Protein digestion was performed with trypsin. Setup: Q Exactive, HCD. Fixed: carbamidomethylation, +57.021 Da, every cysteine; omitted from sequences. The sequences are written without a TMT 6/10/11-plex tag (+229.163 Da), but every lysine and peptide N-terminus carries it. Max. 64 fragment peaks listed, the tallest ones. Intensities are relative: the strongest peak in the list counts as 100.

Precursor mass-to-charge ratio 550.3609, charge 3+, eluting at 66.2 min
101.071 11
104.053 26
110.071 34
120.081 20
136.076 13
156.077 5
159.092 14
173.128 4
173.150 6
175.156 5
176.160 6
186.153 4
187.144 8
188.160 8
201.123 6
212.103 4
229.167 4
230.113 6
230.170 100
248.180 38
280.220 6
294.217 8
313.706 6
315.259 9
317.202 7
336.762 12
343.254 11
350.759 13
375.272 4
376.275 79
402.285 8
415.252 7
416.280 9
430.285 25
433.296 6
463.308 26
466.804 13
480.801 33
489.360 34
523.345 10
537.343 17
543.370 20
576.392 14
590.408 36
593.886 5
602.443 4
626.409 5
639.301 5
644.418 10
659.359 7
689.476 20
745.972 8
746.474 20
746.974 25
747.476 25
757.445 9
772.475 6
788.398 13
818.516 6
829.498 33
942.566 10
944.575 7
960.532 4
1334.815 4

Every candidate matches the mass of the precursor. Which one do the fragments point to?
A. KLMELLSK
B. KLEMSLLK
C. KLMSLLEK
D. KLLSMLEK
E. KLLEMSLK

Answer: A, KLMELLSK. b and y ions matched: 11 for A, 7 for B, 5 for C, 3 for D and 6 for E.

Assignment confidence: 99%
Assignments: 104.053 immonium M, 230.170 cleaved tag, 294.217 b1++, 350.759 b2++, 376.275 y1, 416.280 b3++, 463.308 y2, 480.801 b4++, 537.343 b5++, 576.392 y3, 593.886 b6++, 689.476 y4, 818.516 y5
Probable co-eluting peptide: SLITQGMVTIK, 3+, precursor 550.34. Ions: 430.285 b2, 489.360 y2, 543.370 b3, 590.408 y3, 644.418 b4, 772.475 b5, 829.498 b6, 960.532 b7